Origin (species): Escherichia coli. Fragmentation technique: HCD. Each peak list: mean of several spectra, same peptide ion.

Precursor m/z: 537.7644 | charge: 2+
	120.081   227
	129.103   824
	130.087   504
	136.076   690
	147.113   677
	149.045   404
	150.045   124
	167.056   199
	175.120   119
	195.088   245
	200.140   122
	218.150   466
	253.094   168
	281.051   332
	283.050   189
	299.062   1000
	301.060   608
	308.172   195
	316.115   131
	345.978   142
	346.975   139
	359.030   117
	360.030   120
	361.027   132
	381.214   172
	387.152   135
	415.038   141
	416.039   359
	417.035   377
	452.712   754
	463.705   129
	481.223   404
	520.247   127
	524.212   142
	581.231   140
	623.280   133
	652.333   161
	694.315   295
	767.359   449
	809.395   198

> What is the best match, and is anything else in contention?
LGHDEAAYAK (confidence 99%)

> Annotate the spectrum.
- y1, 147.113
- y2, 218.150
- y3, 381.214
- y6, 652.333
- y7, 767.359
- y8^2+, 452.712
- y9^2+, 481.223
- b3, 308.172
- b6, 623.280
- b7, 694.315
- y1-H2O, 129.103
- y1-NH3, 130.087
- y2-H2O, 200.140
- internal GH, 195.088
- internal HD, 253.094
- internal DEA, 316.115
- internal DEAA, 387.152
- imm. Y, 136.076

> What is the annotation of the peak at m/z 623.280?
m/z 623.280, ion b6, the first 6 residues (LGHDEA), charge 1+.

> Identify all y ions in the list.
y1, y2, y3, y6, y7, y8 and y9.